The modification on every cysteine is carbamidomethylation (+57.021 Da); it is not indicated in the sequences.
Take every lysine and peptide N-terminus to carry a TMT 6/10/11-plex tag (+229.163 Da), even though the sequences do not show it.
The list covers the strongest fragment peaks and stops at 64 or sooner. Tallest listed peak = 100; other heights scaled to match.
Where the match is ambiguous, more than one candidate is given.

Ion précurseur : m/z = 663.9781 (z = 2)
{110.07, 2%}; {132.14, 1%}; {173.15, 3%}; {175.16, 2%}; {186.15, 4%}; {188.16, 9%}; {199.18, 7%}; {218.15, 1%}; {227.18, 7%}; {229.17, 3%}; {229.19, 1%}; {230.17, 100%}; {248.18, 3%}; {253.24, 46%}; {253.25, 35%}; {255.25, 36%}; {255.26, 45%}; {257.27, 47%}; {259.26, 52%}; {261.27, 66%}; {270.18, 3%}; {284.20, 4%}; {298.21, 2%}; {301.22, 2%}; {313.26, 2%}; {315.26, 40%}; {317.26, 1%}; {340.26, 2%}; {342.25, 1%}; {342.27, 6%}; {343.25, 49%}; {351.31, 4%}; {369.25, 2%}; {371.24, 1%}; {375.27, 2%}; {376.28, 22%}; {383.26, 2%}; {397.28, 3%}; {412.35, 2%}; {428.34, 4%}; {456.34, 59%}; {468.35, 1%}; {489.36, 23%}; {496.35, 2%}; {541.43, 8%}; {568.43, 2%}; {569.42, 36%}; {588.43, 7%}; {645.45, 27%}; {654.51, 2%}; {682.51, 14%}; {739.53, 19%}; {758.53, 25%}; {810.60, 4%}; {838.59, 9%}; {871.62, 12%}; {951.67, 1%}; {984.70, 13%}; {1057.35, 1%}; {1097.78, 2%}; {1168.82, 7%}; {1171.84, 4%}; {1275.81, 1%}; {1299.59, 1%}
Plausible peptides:
* ILILGVLK 0.99
Modifications: only the fixed ones
Cleavages seen: 7 of 7
Source protein: Neutral alpha-glucosidase AB (MGAL_10B088361, A0A8B6E2Z9)
Organism: Mytilus galloprovincialis
Neutral mass: 1325.942 Da
Order not fixed by the main ion series: none
Fragment assignments:
* 199.18 = LI-CO internal
* 227.18 = LI internal
* 230.17 = tag ion
* 270.18 = LGV internal
* 284.20 = ILG internal
* 315.26 = a1
* 340.26 = LIL internal
* 343.25 = b1
* 376.28 = y1
* 383.26 = ILGV internal
* 397.28 = LILG internal
* 428.34 = a2
* 456.34 = b2
* 489.36 = y2
* 541.43 = a3
* 569.42 = b3
* 588.43 = y3
* 645.45 = y4
* 654.51 = a4
* 682.51 = b4
* 739.53 = b5
* 758.53 = y5
* 810.60 = a6
* 838.59 = b6
* 871.62 = y6
* 951.67 = b7
* 984.70 = y7

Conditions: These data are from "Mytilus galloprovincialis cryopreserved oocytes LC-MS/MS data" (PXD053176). Species: Mytilus galloprovincialis. Sample conditions: material: oocytes; multiplexed conditions: seawater control, DMSO 1.5 M, ethylene glycol 1.5 M, each cryoprotectant with flash freezing or monitored slow freezing; fraction: 8. Proteolytic enzyme: trypsin. Spectrometer: LTQ Orbitrap Elite.